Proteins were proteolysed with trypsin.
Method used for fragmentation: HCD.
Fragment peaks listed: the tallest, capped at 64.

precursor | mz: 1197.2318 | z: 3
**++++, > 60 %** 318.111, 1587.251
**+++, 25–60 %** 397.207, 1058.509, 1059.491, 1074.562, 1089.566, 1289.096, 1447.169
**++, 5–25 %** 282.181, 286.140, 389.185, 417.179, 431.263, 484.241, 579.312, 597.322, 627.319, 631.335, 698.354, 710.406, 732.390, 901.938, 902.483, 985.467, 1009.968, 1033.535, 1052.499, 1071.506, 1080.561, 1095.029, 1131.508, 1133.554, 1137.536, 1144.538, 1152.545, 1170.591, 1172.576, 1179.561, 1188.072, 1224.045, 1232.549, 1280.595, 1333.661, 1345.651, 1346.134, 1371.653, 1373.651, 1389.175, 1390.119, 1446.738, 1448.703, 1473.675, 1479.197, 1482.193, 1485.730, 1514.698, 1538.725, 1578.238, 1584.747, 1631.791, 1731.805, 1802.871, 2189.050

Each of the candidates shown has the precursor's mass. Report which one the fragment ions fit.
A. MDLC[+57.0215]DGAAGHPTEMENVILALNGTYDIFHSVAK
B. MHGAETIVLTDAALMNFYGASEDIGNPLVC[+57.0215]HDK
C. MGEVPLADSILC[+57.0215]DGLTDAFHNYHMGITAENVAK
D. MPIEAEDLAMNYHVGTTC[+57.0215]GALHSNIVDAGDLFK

Selected: C, MGEVPLADSILC[+57.0215]DGLTDAFHNYHMGITAENVAK. Matched ions (b and y): 0 for A, 1 for B, 26 for C and 3 for D.

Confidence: 0.99
Ion assignments:
282.18  PLA internal
286.14  GEV internal
318.11  b3
389.19  a4
397.21  PLAD internal
417.18  b4
431.26  y4
484.24  PLADS internal
597.32  PLADSI internal
627.32  b6
631.34  y6
698.35  b7
732.39  y7
901.94  y16++
902.48  y9
1009.97  y18++
1033.54  y10
1095.03  y20++
1152.55  y21++
1170.59  y11
1224.05  y22-NH3++
1232.55  y22++
1280.60  y23-NH3++
1289.10  y23++
1333.66  y12
1345.65  y24++
1389.18  y25++
1473.68  y27-NH3++
1482.19  y27++
1538.73  y28++
1578.24  y29-H2O++
1584.75  y14
1587.25  y29++
1731.81  y15
1802.87  y16
2189.05  y20